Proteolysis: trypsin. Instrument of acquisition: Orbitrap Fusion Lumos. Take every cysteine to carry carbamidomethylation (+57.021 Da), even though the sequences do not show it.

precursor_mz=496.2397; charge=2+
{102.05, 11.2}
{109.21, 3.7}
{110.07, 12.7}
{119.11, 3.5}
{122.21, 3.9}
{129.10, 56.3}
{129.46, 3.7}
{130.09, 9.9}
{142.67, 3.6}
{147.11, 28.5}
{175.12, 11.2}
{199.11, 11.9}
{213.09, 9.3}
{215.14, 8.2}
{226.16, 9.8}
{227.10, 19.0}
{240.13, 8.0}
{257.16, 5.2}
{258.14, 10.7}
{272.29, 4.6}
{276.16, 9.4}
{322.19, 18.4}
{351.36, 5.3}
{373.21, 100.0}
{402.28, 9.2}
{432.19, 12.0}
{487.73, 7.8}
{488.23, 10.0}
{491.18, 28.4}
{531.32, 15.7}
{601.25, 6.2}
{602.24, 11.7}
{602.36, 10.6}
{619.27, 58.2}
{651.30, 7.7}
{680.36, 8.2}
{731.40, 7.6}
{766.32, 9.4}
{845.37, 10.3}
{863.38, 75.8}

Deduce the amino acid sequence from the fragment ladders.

The 2+ precursor ion, m/z 496.2397, has neutral mass 990.465 Da.

In the y series, reading runs from the C-terminus and begins at water plus a proton (19.018):
y1 147.11: +128.09 = K
y2 276.16: +129.05 = E
y3 373.21: +97.05 = P
y4 488.23: +115.02 = D
y5 651.30: +163.07 = Y
y6 766.32: +115.02 = D
y7 863.38: +97.06 = P
Last y -> MH+ (whole peptide): 128.09 = K

The b series is read from the N-terminus and starts from a proton (1.007):
b2 226.16: +225.15 = possibly K + P (order not shown)
b? 619.27: +393.11 = a stretch that the mass alone does not identify
b? 845.37: +226.10 = possibly E + P (order not shown)
(MH+ - H2O) less the final b ion: 128.09 = K

Assigned peptide KPDYDPEK, theoretical mass 990.466 Da.

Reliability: 0.99
Identified fragments: 147.11 is y1 +K, 276.16 is y2 +E, 373.21 is y3 +P, 488.23 is y4 +D, 651.30 is y5 +Y, 766.32 is y6 +D, 863.38 is y7 +P, 432.19 is y7(2+), 226.16 is b2 +KP, 619.27 is b5 +DYD, 845.37 is b7 +PE, 129.10 is y1-H2O, 130.09 is y1-NH3, 258.14 is y2-H2O, 601.25 is b5-H2O, 602.24 is b5-NH3, 487.73 is precursor-NH3(2+), 199.11 is internal-PE-CO, 213.09 is internal-PD, 227.10 is internal-PE, 491.18 is internal-PDYD, 102.05 is Imm-E